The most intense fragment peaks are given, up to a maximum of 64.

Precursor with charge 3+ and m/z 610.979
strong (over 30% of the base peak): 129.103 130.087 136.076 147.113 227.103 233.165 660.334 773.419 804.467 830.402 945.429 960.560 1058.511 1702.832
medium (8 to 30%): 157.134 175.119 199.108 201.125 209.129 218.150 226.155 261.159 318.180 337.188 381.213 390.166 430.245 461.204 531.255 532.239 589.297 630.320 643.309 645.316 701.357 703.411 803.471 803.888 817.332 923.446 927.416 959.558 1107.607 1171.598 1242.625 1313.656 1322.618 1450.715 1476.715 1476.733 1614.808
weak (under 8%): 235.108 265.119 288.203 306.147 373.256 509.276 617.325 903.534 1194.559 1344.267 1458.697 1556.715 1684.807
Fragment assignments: no ion series assigned
Candidate: no confident match
Measured neutral mass: 1829.915 Da

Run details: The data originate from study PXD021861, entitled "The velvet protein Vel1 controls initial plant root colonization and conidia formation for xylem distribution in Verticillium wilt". Material from Verticillium dahliae JR2 was analysed. The sample: strain: JR2; material: mycelium; medium: potato dextrose medium; time: 72 h growth; extract: GFP-Trap affinity pull-down. Cleaved with trypsin. Source instrument: Q Exactive HF. The peak lists were processed by MaxQuant, which moves fragments of known charge to their 1+ m/z.